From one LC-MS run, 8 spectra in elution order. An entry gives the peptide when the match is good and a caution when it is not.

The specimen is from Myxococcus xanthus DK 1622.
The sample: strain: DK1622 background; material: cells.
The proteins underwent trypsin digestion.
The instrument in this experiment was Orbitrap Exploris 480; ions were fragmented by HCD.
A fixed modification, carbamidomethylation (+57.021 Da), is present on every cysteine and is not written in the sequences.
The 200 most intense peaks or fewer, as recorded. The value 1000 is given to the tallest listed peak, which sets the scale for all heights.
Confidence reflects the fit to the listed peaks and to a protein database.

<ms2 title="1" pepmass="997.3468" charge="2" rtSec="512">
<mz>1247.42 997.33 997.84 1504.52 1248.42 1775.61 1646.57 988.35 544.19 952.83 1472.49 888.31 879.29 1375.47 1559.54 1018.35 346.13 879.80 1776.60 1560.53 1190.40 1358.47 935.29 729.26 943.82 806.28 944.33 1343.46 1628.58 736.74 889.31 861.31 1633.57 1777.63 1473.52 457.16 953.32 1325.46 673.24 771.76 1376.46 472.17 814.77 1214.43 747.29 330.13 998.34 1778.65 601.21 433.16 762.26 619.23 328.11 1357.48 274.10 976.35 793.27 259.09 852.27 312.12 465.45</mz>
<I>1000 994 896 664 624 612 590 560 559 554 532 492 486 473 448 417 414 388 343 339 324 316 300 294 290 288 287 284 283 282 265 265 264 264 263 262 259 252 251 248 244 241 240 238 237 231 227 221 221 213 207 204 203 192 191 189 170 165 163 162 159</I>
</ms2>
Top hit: SEGSEEQGGDSEEESSEEA and a sodium ion in place of a proton (+21.982 Da), position not fixed by the fragments (fairly confident, 90%)
Marked peaks: internal EE 259.09; b3 274.10; y3-H2O 330.13; internal SEE 346.13; internal EESS 433.16; b5-H2O 472.17; b6-H2O 601.21; b6 619.23; b7-H2O 729.26; b7 747.29; b9 861.31; b10 976.35; prec-H2O 2+ 988.35; y9 1018.35; y11 1190.40; b12 1214.43; y12 1247.42; y12 13C 1248.42; b13-H2O 1325.46; b13 1343.46; y13-H2O 1357.48; y13-NH3 1358.47; y13 1375.47; b14 1472.49; y14 1504.52; b15 1559.54; b16-H2O 1628.58; y15 1633.57; b16 1646.57; b17 1775.61; b17 13C 1776.60

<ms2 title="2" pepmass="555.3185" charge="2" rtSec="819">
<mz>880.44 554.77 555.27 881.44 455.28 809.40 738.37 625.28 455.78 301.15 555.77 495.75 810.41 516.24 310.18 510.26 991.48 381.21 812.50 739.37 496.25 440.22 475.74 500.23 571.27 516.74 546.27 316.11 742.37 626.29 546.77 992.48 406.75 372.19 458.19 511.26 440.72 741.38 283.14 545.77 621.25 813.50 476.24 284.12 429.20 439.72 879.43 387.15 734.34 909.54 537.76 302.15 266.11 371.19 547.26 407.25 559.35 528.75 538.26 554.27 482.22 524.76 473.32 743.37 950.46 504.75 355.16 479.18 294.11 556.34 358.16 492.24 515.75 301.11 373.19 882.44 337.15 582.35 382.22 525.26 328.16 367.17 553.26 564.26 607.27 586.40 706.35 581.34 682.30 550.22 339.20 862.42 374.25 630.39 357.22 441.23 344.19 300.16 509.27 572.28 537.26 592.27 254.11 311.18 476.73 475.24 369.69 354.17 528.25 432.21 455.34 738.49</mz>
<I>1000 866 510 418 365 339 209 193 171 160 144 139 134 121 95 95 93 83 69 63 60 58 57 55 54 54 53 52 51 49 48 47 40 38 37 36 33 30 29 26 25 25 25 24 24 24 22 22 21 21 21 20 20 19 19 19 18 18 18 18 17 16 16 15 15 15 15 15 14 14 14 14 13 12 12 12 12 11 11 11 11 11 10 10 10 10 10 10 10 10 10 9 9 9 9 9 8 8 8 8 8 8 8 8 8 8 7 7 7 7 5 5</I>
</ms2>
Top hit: EAPPELVAKR (tentative, 45%)
Marked peaks: y3-NH3 357.22; y3 374.25; y7 2+ 406.75; y8 2+ 455.28; y8 2+ 13C 455.78; y4 473.32; y5 586.40; y7 812.50; y7 13C 813.50; y8 909.54

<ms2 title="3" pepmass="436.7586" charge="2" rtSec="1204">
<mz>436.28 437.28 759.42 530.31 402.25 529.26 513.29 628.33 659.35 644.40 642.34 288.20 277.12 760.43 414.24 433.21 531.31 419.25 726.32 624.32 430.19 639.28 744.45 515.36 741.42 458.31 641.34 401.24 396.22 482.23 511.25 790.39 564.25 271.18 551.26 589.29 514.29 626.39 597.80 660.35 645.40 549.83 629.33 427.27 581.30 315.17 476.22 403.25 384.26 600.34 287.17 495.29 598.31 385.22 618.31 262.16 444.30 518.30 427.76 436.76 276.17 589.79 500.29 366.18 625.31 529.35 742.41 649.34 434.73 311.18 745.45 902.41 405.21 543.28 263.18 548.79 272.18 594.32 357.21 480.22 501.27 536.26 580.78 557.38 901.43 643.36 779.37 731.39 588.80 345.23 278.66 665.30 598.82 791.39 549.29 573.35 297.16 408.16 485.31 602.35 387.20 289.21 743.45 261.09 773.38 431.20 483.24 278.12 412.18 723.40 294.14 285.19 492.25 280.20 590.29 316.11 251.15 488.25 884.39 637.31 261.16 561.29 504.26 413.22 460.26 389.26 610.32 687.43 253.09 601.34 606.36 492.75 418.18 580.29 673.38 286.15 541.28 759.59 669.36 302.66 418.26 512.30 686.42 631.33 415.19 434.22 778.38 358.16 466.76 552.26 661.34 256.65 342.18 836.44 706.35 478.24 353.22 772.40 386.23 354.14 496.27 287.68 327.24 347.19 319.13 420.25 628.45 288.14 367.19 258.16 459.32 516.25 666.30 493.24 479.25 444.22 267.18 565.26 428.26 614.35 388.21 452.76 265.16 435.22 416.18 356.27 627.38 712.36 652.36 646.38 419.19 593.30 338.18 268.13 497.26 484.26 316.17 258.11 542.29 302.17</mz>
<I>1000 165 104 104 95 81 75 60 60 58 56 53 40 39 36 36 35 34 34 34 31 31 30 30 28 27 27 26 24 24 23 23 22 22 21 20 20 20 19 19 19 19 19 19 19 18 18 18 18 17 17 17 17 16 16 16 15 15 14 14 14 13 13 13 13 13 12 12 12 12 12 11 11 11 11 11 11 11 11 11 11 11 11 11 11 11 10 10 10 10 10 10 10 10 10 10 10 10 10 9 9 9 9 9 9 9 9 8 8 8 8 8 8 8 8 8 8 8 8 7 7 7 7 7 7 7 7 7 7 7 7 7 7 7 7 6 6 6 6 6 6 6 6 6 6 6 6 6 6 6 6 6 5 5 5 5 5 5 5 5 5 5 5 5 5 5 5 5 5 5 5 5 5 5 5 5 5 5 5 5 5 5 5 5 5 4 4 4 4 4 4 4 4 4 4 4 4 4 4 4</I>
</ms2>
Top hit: IDEGKVVL (confident, 99%)
Theoretical neutral mass: 871.5015 Da; Intensity explained: 11%; Termini: one end was not made by the enzyme
Marked peaks: b3 358.16; b4 415.19; prec-H2O 2+ 427.76; prec-H2O 2+ 13C 428.26; prec 2+ 436.76; y5 515.36; b5 543.28; a6 614.35; y6-H2O 626.39; y6-NH3 627.38; b6 642.34; y6 644.40; y6 13C 645.40; b7-H2O 723.40; b7 741.42; y7-NH3 742.41; y7 759.42; y7 13C 760.43

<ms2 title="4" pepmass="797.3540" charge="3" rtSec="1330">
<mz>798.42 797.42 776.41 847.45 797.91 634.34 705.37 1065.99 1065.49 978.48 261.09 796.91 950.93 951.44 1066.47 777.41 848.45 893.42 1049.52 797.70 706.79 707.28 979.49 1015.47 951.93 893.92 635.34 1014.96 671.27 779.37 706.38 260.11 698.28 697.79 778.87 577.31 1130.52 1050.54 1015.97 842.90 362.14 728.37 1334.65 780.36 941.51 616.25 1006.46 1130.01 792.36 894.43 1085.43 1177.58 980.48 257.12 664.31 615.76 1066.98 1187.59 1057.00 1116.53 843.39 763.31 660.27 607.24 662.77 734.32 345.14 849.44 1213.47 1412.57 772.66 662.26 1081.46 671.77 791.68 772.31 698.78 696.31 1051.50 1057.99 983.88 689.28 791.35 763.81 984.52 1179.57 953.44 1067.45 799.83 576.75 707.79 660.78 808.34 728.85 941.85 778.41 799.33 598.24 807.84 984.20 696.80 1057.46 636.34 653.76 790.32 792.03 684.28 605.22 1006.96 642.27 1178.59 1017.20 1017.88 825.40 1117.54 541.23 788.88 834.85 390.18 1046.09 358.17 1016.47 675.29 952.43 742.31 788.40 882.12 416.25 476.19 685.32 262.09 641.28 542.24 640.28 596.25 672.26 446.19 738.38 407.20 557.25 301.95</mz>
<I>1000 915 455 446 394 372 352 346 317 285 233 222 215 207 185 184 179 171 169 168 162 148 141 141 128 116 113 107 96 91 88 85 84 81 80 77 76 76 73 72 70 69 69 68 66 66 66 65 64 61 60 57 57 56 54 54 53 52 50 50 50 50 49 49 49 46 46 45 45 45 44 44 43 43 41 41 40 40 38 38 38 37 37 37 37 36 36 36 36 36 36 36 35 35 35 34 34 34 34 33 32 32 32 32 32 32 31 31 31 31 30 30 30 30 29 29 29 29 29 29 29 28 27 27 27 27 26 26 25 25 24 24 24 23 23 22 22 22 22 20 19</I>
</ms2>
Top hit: none found

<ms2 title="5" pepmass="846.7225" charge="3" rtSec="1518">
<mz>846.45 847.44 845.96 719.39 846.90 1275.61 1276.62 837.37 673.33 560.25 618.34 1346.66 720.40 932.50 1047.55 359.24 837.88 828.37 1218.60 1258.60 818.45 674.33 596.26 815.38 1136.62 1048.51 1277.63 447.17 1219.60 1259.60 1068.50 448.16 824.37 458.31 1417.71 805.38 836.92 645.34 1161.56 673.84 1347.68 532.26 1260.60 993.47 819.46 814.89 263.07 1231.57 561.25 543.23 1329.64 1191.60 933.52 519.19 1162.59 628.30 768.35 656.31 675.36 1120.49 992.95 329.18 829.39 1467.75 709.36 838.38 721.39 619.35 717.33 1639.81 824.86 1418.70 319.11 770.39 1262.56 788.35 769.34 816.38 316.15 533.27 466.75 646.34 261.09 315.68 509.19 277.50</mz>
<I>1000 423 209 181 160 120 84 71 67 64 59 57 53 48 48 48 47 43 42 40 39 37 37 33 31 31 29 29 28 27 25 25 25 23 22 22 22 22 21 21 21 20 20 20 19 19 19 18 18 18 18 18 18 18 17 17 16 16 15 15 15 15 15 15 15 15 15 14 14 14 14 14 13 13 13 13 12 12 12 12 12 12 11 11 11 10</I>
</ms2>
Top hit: ACSQLIDM[+15.9949]ANAAGGNDNVTCVLAR isolated at M+1 (confident, 99%)
Theoretical neutral mass: 2536.1468 Da; Intensity explained: 32%
Marked peaks: internal DM[+15.9949] 263.07; b3 319.11; internal SQL 329.18; y3 359.24; b4 447.17; y4 458.31; y8 2+ 466.75; a5 532.26; b5-NH3 543.23; b5 560.25; y5 618.34; y5 13C 619.35; b6-NH3 656.31; b6 673.33; y6 719.39; b7 788.35; y7 818.45; y7 13C 819.46; y8 932.50; y9 1047.55; b10 1120.49; y10 1161.56; y11 1218.60; y11 13C 1219.60; y12-NH3 1258.60; y12-NH3 13C 1259.60; y12-NH3 13C2 1260.60; b12 1262.56; y12 1275.61; y12 13C 1276.62; y12 13C2 1277.63; y13-NH3 1329.64; y13 1346.66; y14 1417.71

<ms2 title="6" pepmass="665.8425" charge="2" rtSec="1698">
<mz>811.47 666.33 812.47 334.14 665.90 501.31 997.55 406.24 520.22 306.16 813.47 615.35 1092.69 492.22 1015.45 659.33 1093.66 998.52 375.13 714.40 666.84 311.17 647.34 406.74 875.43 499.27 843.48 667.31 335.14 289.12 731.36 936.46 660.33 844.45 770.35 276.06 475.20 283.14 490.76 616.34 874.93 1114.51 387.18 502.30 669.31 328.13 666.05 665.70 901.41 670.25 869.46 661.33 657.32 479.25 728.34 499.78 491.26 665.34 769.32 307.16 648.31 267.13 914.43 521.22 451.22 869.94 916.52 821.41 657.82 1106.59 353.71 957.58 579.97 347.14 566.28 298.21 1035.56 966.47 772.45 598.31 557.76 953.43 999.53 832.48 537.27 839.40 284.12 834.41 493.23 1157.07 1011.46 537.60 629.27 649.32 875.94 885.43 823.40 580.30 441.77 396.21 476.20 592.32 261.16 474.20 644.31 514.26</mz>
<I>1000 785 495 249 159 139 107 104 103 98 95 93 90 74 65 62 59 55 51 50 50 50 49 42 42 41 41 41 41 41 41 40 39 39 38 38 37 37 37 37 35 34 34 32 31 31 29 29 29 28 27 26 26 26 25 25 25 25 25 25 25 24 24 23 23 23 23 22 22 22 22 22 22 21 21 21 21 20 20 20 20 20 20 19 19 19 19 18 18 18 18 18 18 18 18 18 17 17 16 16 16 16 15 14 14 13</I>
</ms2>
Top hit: GEFWPVNPASVK (fairly confident, 85%)
Theoretical neutral mass: 1329.6717 Da; Intensity explained: 45%; Termini: one end was not made by the enzyme
Marked peaks: internal NPA 283.14; internal PVN 311.17; b3 334.14; b3 13C 335.14; y8 2+ 406.24; y8 2+ 13C 406.74; y9-NH3 2+ 490.76; y9-NH3 2+ 13C 491.26; a4 492.22; a4 13C 493.23; y5 501.31; b4 520.22; b4 13C 521.22; y6 615.35; y7 714.40; y8 811.47; y8 13C 812.47; y8 13C2 813.47; y9 997.55

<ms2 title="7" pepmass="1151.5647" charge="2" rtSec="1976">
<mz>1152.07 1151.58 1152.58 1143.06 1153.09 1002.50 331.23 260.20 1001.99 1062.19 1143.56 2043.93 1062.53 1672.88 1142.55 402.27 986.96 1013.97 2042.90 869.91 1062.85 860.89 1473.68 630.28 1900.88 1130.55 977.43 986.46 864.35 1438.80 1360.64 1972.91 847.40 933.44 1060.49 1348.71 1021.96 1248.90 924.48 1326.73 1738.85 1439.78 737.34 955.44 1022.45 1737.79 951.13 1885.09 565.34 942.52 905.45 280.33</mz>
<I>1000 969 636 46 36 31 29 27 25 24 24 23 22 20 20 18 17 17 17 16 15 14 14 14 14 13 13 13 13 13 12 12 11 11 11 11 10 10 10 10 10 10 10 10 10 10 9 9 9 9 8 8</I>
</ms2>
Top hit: ALDENSPDINPTALYTYAAIK with a sodium ion in place of a proton (+21.982 Da); the site is not settled (fairly confident, 90%)
Marked peaks: y2 260.20; y3 331.23; y4 402.27; y5 565.34; b6 630.28; b8 864.35; y8 942.52; b9 977.43; y18 2+ 1001.99; y18 2+ 13C 1002.50; prec-H2O 2+ 1142.55; prec-NH3 2+ 1143.06; prec-NH3 2+ 13C 1143.56; y13 1438.80; b14 1473.68; y15 1672.88; b16 1737.79; b17 1900.88; b19 2042.90

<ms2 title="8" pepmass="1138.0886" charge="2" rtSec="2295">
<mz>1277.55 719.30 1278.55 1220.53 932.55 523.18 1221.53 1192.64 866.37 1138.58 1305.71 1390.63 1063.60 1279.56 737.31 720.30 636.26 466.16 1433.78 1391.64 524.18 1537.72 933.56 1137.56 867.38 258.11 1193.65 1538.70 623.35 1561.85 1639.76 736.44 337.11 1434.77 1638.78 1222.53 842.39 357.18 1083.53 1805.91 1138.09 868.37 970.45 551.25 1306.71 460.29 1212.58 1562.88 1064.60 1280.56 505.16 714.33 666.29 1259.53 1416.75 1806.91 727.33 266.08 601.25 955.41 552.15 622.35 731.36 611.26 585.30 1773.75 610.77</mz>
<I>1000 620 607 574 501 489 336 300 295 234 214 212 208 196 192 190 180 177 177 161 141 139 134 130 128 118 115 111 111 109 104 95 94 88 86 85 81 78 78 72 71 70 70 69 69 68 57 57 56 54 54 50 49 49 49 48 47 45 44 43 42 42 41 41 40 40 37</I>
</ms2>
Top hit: IDLGADEQQLEMPVLYTIAR (confident, 99%)
Theoretical neutral mass: 2274.1566 Da; Intensity explained: 24%; Termini: one end was not made by the enzyme
Marked peaks: internal DLGA 357.18; y4 460.29; b6 585.30; y5 623.35; b7 714.33; y6 736.44; b8 842.39; y8 932.55; b9 970.45; y9 1063.60; y9 13C 1064.60; b10 1083.53; y10 1192.64; b11 1212.58; y11 1305.71; y11 13C 1306.71; y12-NH3 1416.75; y12 1433.78; y13 1561.85; y15 1805.91; y15 13C 1806.91